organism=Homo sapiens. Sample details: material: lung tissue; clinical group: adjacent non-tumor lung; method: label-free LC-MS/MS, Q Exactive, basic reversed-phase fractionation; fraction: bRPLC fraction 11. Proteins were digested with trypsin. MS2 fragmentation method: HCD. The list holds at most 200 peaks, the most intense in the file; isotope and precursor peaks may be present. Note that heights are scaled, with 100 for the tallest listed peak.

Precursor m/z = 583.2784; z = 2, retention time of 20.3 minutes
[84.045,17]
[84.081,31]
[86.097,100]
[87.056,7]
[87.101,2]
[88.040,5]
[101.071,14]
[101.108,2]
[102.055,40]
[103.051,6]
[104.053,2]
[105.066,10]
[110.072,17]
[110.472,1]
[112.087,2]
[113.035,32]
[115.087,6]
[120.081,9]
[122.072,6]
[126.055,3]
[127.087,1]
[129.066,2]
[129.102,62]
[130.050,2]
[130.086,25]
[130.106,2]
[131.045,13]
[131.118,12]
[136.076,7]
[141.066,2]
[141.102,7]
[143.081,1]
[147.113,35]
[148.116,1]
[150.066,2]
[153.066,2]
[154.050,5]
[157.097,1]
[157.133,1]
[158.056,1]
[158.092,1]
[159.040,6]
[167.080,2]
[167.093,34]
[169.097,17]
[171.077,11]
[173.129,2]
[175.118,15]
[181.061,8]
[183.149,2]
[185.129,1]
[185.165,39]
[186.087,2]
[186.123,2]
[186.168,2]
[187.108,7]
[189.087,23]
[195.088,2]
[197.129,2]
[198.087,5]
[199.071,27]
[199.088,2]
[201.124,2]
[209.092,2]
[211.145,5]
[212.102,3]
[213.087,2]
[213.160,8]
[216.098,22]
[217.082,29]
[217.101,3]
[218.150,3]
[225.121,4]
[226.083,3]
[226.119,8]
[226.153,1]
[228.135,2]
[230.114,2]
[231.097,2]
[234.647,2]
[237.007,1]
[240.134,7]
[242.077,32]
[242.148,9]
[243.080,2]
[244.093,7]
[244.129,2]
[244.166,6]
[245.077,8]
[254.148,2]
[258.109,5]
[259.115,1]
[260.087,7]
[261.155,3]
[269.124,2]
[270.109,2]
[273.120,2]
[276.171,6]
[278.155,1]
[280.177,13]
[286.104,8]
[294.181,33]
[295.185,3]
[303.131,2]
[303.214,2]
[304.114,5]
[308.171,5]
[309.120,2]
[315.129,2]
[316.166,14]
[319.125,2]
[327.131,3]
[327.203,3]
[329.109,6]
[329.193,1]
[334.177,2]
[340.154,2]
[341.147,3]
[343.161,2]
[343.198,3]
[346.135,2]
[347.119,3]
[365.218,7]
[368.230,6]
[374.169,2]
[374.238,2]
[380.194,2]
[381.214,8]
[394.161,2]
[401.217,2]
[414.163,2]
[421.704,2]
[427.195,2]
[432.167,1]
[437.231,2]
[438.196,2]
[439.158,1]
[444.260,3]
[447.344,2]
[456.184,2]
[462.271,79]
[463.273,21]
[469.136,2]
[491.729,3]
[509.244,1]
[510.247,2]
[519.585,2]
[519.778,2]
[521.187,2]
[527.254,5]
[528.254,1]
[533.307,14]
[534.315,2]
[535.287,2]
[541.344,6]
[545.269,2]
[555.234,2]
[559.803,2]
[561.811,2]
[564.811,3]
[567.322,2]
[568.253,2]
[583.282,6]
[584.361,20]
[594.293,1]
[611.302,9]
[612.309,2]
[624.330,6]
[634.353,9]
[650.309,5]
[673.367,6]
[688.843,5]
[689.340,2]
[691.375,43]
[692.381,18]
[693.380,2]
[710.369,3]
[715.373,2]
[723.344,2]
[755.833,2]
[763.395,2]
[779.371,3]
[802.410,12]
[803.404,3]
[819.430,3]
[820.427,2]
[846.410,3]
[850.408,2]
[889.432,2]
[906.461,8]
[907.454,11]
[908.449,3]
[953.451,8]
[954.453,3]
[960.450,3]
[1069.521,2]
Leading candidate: (carb)-SESQGTAPAFK
Estimated confidence: 0.99
Mods: carbamylation on the N-terminus
From protein: Myosin light chain kinase, smooth muscle (MYLK, Q15746)
Protein positions: 1091-1101
Observed mass: 1164.542 Da
Stretches of unproven order: none
What each peak is:
immonium E-H2O: 84.045
immonium K-NH3: 84.081
immonium Q: 101.071
immonium K: 101.108
immonium E: 102.055
a1: 103.051
immonium F: 120.081
y1-H2O: 129.102
y1-NH3: 130.086
y1-H2O iso1: 130.106
b1: 131.045
y1: 147.113
y1 iso1: 148.116
internal GTA-H2O: 212.102
internal GTA: 230.114
internal APA: 240.134
b2-H2O: 242.077
b2-H2O iso1: 243.080
b2: 260.087
internal SQG: 273.120
y2-H2O: 276.171
y2: 294.181
y2 iso1: 295.185
internal PAF: 316.166
a3: 319.125
b3-H2O: 329.109
b3: 347.119
y3: 365.218
internal SQGT: 374.169
y8-H2O++: 401.217
y4-H2O: 444.260
y4: 462.271
y4 iso1: 463.273
y5: 533.307
y5 iso1: 534.315
y6: 634.353
y7-H2O: 673.367
y7: 691.375
y7 iso1: 692.381
y7 iso2: 693.380
y8-NH3: 802.410
y8: 819.430
y8 iso1: 820.427
y9-NH3: 889.432
y9: 906.461